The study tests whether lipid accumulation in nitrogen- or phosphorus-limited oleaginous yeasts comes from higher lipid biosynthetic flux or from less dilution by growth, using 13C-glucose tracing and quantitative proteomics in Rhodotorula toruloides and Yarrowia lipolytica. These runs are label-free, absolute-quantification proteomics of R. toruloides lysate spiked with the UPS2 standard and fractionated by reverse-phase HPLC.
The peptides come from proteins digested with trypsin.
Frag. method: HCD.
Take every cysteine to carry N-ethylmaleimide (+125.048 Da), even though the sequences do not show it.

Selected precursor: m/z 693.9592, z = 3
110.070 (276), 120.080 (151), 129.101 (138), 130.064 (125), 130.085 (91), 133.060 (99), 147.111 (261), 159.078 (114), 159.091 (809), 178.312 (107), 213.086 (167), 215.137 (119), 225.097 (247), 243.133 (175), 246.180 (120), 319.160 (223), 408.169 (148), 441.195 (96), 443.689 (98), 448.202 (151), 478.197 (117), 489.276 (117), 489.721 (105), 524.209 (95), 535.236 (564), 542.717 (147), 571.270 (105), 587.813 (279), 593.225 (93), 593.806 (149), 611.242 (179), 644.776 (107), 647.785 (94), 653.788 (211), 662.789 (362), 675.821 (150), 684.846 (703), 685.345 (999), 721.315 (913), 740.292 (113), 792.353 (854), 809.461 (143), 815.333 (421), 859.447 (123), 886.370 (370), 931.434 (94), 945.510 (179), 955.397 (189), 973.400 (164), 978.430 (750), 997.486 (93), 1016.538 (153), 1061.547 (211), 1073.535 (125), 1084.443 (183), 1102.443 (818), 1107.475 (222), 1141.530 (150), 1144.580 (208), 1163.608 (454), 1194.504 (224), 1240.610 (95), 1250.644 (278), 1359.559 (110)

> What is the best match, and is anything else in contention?
1) HQEESFGASEWAWSEGDK	confident

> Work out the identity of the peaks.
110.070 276 H immonium
120.080 151 F immonium
129.101 138 y1-H2O
130.064 125 ?
130.085 91 y1-NH3
133.060 99 ?
147.111 261 y1
159.078 114 internal AS
159.091 809 W immonium
178.312 107 ?
213.086 167 ?
215.137 119 ?
225.097 247 ?
243.133 175 ?
246.180 120 ?
319.160 223 y3
408.169 148 b7(2+)
441.195 96 ?
443.689 98 b8(2+)
448.202 151 y4
478.197 117 b9-H2O(2+)
489.276 117 ?
489.721 105 y8(2+)
524.209 95 b4
535.236 564 y5
542.717 147 b10-H2O(2+)
571.270 105 ?
587.813 279 ?
593.225 93 b5-H2O
593.806 149 ?
611.242 179 b5
644.776 107 ?
647.785 94 ?
653.788 211 ?
662.789 362 ?
675.821 150 ?
684.846 703 ?
685.345 999 ?
721.315 913 y6
740.292 113 ?
792.353 854 y7
809.461 143 ?
815.333 421 b7
859.447 123 ?
886.370 370 b8
931.434 94 ?
945.510 179 ?
955.397 189 b9-H2O
973.400 164 b9
978.430 750 y8
997.486 93 ?
1016.538 153 ?
1061.547 211 ?
1073.535 125 ?
1084.443 183 ?
1102.443 818 b10
1107.475 222 y9
1141.530 150 ?
1144.580 208 ?
1163.608 454 ?
1194.504 224 y10
1240.610 95 ?
1250.644 278 ?
1359.559 110 b12
Further peaks fit a co-eluting peptide: HSFAEVIDQVSR [z=2] - b2 225.097, y4 489.276, y9 1016.538, y10 1163.608, y11 1250.644